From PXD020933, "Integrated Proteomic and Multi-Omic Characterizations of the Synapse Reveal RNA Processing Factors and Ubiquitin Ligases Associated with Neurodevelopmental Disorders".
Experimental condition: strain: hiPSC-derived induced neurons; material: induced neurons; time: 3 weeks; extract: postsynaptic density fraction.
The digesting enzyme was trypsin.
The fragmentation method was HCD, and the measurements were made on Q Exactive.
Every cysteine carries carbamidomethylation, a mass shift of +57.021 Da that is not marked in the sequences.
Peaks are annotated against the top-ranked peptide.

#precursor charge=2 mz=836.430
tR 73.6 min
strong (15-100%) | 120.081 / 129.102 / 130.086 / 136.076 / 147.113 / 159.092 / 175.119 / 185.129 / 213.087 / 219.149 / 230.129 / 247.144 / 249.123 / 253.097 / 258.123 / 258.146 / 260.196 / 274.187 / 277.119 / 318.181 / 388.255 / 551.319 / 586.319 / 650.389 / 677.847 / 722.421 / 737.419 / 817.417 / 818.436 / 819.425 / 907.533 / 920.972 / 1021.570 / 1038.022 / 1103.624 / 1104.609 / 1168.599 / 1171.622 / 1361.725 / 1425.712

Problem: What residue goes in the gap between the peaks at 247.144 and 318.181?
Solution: The residue matching the gap of 71.037 is alanine (A), residue mass 71.037.

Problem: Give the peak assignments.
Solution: y1 at 147.113, y2 at 260.196, y3 at 388.255, y4 at 551.319, y5 at 650.389, y6 at 737.419, y8 at 907.533, y9 at 1021.570, y10 at 1168.599, y11++ at 677.847, y12 at 1425.712, b2 at 247.144, b3 at 318.181, y1-H2O at 129.102, y1-NH3 at 130.086, y10-CH4SO at 1104.609, y12-CH4SO at 1361.725, a2 at 219.149, int. AW-CO at 230.129, int. AW at 258.123, int. GLS at 258.146, Imm-F at 120.081, Imm-Y at 136.076, Imm-W at 159.092

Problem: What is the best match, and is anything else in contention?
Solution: FVAWM(+15.99)NGLSVYQIK
Reliability: very strong

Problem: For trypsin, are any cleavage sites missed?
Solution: Zero missed sites.

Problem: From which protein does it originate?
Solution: Cytoplasmic dynein 1 heavy chain 1 (DYNC1H1, Q14204, Homo sapiens), residues 2949 to 2962; the same sequence is also encoded elsewhere (other genes: 1).